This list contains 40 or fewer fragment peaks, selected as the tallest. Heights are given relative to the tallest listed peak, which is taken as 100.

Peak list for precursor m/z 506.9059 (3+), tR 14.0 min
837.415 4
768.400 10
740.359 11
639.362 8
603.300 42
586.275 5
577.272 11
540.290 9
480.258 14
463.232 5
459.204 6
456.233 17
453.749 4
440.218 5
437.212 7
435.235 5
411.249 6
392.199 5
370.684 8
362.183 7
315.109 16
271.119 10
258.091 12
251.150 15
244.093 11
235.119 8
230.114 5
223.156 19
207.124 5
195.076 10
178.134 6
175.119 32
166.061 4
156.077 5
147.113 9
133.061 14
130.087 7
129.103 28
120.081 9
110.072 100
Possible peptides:
1. HLE(+57.02)MNPHFGSHR (confidence 0.50)
2. HLEM(+57.02)NPHFGSHR (confidence 0.15)
3. (+57.02)-HLEMNPHFGSHR (confidence 0.05)
The site of the modification is ambiguous.
Measured neutral mass: 1517.696 Da
Fragment matches (top candidate):
837.415 4 y7
768.400 10 none
740.359 11 y6
639.362 8 none
603.300 42 y5
586.275 5 y5-NH3
577.272 11 none
540.290 9 none
480.258 14 none
463.232 5 none
459.204 6 none
456.233 17 y4
453.749 4 none
440.218 5 none
437.212 7 b3
435.235 5 none
411.249 6 none
392.199 5 none
370.684 8 y6 2+
362.183 7 none
315.109 16 none
271.119 10 none
258.091 12 none
251.150 15 b2
244.093 11 none
235.119 8 int. PH
230.114 5 none
223.156 19 a2
207.124 5 int. PH-CO
195.076 10 none
178.134 6 none
175.119 32 y1
166.061 4 none
156.077 5 none
147.113 9 none
133.061 14 none
130.087 7 none
129.103 28 none
120.081 9 imm. F
110.072 100 imm. H

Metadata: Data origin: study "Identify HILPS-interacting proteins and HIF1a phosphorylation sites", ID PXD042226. The sample originates from Homo sapiens. The sample: material: in vitro kinase reaction (recombinant GST-HIF1a); treatment: kinase: PLK1 T210D (active). The digest was prepared with trypsin. Instrument: Q Exactive; fragmentation: HCD.